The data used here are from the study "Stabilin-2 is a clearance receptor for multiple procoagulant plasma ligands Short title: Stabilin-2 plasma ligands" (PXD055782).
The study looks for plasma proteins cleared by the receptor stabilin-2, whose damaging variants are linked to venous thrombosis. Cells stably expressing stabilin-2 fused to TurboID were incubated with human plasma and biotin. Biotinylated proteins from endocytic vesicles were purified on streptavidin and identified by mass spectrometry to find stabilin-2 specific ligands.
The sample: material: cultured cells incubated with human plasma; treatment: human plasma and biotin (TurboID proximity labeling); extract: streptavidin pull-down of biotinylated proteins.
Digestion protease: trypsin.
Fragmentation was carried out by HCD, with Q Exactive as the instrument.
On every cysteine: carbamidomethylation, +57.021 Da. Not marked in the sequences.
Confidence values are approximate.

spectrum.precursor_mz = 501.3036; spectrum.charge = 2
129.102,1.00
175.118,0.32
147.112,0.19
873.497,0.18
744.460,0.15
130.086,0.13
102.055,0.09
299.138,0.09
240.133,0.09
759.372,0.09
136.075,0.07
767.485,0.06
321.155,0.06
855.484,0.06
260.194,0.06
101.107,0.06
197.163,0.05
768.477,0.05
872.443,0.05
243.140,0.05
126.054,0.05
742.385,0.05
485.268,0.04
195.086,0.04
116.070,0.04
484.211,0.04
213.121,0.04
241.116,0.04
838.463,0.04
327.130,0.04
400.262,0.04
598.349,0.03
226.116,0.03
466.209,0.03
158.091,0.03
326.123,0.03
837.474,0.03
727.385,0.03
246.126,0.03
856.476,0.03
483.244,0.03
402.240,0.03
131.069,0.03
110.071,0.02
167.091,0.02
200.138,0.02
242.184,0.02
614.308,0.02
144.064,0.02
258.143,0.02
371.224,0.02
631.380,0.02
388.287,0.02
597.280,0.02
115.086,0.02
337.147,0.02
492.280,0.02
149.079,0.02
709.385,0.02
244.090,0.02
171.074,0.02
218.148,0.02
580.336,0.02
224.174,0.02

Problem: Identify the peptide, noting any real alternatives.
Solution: KELENKLK 0.99

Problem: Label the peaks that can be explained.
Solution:
147.112,y1
260.194,y2
388.287,y3
631.380,y5
744.460,y6
873.497,y7
258.143,b2
371.224,b3
614.308,b5
855.484,b7
129.102,y1-H2O
130.086,y1-NH3
242.184,y2-H2O
856.476,y7-NH3
240.133,b2-H2O
241.116,b2-NH3
483.244,b4-NH3
597.280,b5-NH3
837.474,b7-H2O
838.463,b7-NH3
101.107,a1
485.268,LENK internal
102.055,Imm-E

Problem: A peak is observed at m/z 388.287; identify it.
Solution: m/z 388.287 is y3: the last 3 residues (KLK), charge 1+.

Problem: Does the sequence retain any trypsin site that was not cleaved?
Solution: The sequence shows 2: after K1 and K6.

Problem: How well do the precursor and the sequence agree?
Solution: The theoretical value, m/z 501.3031, yields a relative error of +0.9 ppm.